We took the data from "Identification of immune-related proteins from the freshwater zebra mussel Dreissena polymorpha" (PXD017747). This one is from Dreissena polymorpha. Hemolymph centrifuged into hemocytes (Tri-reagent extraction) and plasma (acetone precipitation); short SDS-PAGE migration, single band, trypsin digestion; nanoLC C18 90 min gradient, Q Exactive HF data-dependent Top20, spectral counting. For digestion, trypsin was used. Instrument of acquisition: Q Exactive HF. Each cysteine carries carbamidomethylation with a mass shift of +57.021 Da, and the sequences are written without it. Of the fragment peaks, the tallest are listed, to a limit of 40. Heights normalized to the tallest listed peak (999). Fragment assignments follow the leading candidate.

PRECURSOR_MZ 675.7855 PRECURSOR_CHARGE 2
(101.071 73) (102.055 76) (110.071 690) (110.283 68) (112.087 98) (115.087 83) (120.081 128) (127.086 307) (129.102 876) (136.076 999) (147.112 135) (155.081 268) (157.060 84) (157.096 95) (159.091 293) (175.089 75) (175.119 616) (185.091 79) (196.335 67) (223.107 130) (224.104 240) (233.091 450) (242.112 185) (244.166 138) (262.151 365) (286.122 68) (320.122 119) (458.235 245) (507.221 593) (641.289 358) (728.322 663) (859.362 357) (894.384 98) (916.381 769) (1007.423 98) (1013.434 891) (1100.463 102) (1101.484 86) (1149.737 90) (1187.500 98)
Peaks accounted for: 136.076 is Y immonium | 1013.434 is y9 | 916.381 is y8 | 728.322 is y6 | 175.119 is y1 | 507.221 is y9²⁺ | 233.091 is b2-H2O | 262.151 is y2 | 641.289 is y5 | 859.362 is y7 | 127.086 is int. PG-CO | 155.081 is int. PG | 224.104 is int. SPG-H2O | 242.112 is int. SPG | 223.107 is a2 | 320.122 is b3-H2O | 1100.463 is y10 | 1187.500 is y11 | 112.087 is R-NH3 immonium | 157.096 is int. SP-CO | 185.091 is int. SP | 102.055 is E immonium | 286.122 is int. PGM
Proposed peptide: YSSPGMSSYESR (99%)
Mods: none
Molecular formula: C56H83N15O22S
Theoretical neutral mass: 1349.5558 Da
Matched intensity: 70%
Bond coverage: 9 of 11
Source protein: LIM zinc-binding domain-containing protein (DPMN_157902, A0A9D4ELF1)